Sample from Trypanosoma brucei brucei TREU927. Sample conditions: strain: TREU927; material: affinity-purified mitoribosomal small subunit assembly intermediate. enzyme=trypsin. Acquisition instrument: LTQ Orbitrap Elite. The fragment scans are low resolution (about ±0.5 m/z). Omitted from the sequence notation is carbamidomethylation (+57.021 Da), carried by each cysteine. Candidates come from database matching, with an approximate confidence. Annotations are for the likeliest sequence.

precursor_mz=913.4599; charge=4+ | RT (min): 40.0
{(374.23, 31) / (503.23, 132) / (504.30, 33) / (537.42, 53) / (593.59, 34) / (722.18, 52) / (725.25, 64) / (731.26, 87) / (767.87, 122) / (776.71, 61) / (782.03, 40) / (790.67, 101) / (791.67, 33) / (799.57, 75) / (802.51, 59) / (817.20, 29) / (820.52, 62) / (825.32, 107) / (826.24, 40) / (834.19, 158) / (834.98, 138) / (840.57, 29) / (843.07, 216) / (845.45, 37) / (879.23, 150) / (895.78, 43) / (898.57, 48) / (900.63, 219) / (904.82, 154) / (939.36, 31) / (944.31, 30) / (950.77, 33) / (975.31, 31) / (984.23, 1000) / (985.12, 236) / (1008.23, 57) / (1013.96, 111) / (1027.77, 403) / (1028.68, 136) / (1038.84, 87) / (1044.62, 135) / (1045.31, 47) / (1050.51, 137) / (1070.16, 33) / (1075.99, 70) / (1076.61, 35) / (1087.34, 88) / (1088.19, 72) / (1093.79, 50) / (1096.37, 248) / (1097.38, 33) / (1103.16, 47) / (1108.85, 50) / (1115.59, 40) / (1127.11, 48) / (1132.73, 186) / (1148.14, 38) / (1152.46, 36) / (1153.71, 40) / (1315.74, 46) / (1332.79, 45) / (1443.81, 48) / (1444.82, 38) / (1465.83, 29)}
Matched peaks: 374.23 = y3, 503.23 = y4, 504.30 = y4 isotope, 537.42 = y9²⁺, 731.26 = y6, 767.87 = y21-H2O³⁺, 799.57 = b14²⁺, 802.51 = y7, 843.07 = b15²⁺, 879.23 = y16²⁺, 984.23 = y18²⁺, 1027.77 = y19²⁺, 1050.51 = b29³⁺, 1096.37 = y20²⁺, 1115.59 = b10-NH3, 1132.73 = b10, 1332.79 = b12
Proposed peptide: QQAVADRYSIAEQHSPLPLTTGVDRDALDEAQR
Match confidence: almost certain
Modifications: none
Chemical formula: C154H248N48O55
Precursor error: +0.6 ppm
Intensity explained: 49%
From protein: Uncharacterized protein (30M24.380, Q586P5)
Location: 208-240
Observed mass: 3649.810 Da
Order not fixed by the main ion series: Q1-I10, A11-E12, P16-L17, P18-D24, R25-D26, L28-D29, A31-R33